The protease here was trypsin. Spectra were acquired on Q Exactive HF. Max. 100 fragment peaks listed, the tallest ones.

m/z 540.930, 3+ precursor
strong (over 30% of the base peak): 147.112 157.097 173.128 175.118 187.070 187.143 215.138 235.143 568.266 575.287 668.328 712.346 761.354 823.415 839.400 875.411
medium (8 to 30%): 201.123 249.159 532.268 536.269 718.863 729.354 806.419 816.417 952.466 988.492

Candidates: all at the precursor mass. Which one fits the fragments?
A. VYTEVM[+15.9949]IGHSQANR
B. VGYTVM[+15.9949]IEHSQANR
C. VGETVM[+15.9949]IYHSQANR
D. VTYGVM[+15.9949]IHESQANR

Answer: C

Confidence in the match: 0.99
Fragment annotation:
157.097,b2
173.128,internal TV-CO
175.118,y1
187.070,internal GE
201.123,internal TV
536.269,y9-CH4SO^2
568.266,y9^2
575.287,y5
668.328,y11^2
712.346,y6
729.354,y13-CH4SO^2
761.354,y13^2
875.411,y7
988.492,y8